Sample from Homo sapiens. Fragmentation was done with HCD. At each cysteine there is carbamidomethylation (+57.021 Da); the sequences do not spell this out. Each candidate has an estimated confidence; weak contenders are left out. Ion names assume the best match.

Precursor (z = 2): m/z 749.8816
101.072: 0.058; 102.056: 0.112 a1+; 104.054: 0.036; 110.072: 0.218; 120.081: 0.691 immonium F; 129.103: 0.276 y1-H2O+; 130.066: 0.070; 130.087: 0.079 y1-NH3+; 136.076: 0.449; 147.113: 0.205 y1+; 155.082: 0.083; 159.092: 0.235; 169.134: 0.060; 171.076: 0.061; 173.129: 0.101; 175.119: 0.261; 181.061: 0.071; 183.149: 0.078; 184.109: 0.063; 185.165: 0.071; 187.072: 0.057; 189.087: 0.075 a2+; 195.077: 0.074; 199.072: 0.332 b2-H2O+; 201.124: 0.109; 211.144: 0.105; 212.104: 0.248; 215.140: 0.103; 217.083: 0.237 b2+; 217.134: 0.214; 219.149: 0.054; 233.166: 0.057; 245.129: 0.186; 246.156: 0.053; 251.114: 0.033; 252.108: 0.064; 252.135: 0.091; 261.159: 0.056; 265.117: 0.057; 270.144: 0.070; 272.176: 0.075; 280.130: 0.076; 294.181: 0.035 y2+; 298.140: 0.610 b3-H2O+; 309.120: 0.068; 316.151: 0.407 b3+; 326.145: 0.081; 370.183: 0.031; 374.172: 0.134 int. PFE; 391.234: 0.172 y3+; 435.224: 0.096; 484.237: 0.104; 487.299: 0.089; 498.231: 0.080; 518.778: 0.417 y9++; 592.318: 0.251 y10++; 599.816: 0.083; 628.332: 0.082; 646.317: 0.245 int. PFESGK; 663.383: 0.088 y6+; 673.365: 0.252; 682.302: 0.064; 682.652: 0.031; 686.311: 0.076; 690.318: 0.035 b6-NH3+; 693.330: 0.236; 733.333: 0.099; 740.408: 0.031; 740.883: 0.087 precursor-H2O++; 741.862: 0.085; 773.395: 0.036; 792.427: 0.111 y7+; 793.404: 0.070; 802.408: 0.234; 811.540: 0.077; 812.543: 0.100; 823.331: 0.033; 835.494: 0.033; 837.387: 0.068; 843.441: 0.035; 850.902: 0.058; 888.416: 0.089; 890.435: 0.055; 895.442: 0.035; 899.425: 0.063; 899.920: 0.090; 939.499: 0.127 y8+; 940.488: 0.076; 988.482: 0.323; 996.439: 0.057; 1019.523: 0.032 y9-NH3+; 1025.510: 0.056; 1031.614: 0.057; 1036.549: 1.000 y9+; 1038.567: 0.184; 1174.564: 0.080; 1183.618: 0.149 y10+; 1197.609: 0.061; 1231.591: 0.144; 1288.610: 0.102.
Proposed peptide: Q[Deamidated]SVFPFESGKPFK (secure)
Modified residues: deamidation on Q1 | Molecular formula: C72H103N15O20 | Calculated mass: 1497.7504 Da | Explained intensity: 44% | Backbone bonds with an ion: 9 of 12 | Protein: Galectin-3 (LGALS3, P17931) | Species: Homo sapiens | Order not fixed by the main ion series: Q1-S2, S8-K10